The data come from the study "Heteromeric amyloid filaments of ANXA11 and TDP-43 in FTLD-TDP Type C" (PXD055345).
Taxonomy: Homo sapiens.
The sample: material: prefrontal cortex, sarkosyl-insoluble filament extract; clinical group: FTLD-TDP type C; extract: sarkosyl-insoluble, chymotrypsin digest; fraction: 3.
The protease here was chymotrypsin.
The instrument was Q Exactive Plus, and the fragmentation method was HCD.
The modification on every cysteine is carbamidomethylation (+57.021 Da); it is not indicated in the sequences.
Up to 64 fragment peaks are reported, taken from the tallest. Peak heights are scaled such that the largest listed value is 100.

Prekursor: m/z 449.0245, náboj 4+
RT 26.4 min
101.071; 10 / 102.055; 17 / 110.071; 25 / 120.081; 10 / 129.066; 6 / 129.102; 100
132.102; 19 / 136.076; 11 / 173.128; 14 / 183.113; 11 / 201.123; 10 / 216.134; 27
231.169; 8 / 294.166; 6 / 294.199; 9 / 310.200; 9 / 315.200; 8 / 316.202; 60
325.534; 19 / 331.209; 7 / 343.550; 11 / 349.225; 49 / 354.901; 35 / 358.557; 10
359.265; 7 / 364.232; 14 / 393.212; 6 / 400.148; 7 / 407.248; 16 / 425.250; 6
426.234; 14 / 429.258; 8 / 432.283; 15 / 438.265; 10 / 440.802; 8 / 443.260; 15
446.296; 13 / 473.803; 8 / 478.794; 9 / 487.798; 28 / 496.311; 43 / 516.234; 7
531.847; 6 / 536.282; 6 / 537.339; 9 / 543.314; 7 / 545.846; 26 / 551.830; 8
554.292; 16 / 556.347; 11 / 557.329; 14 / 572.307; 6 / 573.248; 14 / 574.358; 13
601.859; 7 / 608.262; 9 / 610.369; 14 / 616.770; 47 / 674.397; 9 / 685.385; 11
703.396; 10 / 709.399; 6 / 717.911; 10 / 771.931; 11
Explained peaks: b8^2 at 496.311; b8-17^2 at 487.798; b9^2 at 545.846; Imm-H at 110.071; y1 at 132.102; Imm-E at 102.055; b3 at 407.248; internal QSKV at 443.260; b7^2 at 432.283; b9^3 at 364.232; b10^2 at 610.369; y5-17 at 557.329; y5 at 574.358; y4 at 446.296; y6-18 at 685.385; y5-18 at 556.347; b12^2 at 717.911; y6 at 703.396; Imm-Q at 101.071; b11^2 at 674.397; internal SKV at 315.200; y2 at 231.169; b8^3 at 331.209; y3 at 359.265; b10-17^2 at 601.859; b2 at 294.166; b12-17^2 at 709.399
Leading candidate: HRIKKTVQVEQSKVL
Certainty: 99%
Precursor error: +0.3 ppm | Share of listed intensity explained: 38% | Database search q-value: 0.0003 | Organism: Homo sapiens | Peptide ends: one end was not made by the enzyme